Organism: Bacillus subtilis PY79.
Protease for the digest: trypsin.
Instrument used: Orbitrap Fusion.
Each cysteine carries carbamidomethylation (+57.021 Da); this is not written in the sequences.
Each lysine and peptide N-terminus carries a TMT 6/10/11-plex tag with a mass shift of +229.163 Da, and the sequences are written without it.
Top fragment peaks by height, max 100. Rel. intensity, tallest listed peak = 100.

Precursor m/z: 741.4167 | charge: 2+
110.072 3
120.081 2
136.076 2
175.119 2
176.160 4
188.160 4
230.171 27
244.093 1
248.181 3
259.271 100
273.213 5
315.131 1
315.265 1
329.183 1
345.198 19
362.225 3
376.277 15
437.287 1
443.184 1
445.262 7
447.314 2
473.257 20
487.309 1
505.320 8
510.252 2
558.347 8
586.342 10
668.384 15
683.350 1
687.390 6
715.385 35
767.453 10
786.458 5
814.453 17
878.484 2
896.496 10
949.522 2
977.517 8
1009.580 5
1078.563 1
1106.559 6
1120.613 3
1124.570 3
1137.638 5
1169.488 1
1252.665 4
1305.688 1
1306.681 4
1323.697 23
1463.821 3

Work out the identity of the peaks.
{"376.277": "y1", "505.320": "y2", "668.384": "y3", "767.453": "y4", "896.496": "y5", "1009.580": "y6", "1137.638": "y7", "345.198": "b1", "473.257": "b2", "586.342": "b3", "715.385": "b4", "814.453": "b5", "977.517": "b6", "1106.559": "b7", "487.309": "y2-H2O", "878.484": "y5-H2O", "1120.613": "y7-NH3", "445.262": "a2", "558.347": "a3", "687.390": "a4", "786.458": "a5", "949.522": "a6", "1078.563": "a7", "136.076": "Y immonium", "230.171": "intact tag"}

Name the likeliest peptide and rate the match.
- DQIEVYEK | firm

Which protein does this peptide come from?
Uncharacterized protein YnfE (ynfE, Q45069), residues 36 to 43.